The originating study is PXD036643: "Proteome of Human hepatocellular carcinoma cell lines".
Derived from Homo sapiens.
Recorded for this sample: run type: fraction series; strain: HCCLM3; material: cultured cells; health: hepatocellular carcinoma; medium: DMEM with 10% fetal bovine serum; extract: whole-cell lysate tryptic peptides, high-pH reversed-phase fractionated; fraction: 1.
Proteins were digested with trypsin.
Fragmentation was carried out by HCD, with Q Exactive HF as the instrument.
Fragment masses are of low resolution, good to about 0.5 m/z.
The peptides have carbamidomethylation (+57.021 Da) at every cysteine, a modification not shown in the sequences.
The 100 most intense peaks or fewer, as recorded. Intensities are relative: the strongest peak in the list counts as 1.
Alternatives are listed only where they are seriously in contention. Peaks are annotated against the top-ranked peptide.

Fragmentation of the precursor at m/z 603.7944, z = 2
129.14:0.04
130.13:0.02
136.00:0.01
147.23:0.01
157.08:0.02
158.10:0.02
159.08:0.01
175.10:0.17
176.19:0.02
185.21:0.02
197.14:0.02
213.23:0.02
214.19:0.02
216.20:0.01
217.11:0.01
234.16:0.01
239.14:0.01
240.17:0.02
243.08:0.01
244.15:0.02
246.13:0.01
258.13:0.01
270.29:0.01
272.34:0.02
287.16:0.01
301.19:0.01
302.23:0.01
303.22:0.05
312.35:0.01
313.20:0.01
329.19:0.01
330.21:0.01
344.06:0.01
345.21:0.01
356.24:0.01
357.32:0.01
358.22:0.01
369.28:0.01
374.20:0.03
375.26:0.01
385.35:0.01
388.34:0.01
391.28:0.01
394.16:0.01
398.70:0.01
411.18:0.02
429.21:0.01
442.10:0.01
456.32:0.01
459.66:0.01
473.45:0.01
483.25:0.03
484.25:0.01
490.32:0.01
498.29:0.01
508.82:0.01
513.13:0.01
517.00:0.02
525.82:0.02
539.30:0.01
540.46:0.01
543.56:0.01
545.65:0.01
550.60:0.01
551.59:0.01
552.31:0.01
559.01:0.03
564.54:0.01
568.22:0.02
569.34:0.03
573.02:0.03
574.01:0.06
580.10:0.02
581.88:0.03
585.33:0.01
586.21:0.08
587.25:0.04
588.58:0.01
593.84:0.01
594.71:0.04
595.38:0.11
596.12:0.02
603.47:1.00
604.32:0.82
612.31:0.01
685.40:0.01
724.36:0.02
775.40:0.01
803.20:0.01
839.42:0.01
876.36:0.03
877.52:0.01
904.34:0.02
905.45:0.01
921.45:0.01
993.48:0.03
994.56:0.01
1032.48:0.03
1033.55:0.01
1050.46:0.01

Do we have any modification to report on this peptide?
No.

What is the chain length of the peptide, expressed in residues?
Number of residues: 10.

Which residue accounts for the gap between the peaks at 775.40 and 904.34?
The distance between the peaks is 128.94, which fits the residue mass of glutamate (E), 129.04.

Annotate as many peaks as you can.
  175.10 y1 +R
  303.22 y2 +K
  724.36 y5 +EYE
  839.42 y6 +D
  993.48 y8 +GP
  483.25 b5
  612.31 b6 +E
  775.40 b7 +Y
  904.34 b8 +E
  1032.48 b9 +K
  157.08 y1-H2O
  158.10 y1-NH3
  197.14 b2-NH3
  243.08 a3
  876.36 a8
  594.71 precursor-H2O^2
  136.00 imm(Y)
  484.25 b5+i
  905.45 b8+i
  994.56 y8+i
  1033.55 b9+i

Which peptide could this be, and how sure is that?
GRGPDEYEKR
Conf.: very high
Next best: n/a

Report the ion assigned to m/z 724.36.
Identity of m/z 724.36: y5 - the last 5 residues (EYEKR), charge 1+.

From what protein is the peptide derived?
ER degradation-enhancing alpha-mannosidase-like protein 1 (EDEM1, Q92611), residues 108 to 117.

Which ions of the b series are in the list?
b5, b6, b7, b8 and b9.